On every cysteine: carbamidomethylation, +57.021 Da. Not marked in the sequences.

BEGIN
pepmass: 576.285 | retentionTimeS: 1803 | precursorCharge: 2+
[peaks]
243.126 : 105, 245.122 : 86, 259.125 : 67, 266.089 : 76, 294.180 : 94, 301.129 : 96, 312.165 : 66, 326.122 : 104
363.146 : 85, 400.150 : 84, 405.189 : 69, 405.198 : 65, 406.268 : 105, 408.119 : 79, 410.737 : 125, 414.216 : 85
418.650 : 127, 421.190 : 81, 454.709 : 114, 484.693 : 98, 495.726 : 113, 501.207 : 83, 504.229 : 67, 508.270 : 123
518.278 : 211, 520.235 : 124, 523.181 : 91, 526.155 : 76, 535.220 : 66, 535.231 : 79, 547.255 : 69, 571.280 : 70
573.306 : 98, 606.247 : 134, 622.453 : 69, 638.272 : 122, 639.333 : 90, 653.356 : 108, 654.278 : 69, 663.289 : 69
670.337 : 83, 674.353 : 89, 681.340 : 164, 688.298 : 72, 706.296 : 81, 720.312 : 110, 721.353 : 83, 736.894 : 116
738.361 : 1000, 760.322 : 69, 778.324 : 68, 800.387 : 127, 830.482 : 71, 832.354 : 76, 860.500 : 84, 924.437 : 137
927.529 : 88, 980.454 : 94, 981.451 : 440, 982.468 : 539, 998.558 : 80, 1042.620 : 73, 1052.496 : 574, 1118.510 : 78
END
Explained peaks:
* 259.125 = y2-NH3
* 301.129 = internal GWG
* 405.198 = y3
* 518.278 = y4
* 681.340 = y5
* 738.361 = y6
* 924.437 = y7
* 981.451 = y8
* 1052.496 = y9
Potential peptides:
* VAGWGYIEEK	confident
PTMs: none
Elemental formula: C54H78N12O16
Matched intensity: 34%
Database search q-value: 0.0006
Cleavage: one end was not made by the enzyme
Residues the ladder does not order: E8-K10

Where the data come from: Protein cleavage by trypsin. Spectrometer: timsTOF Pro.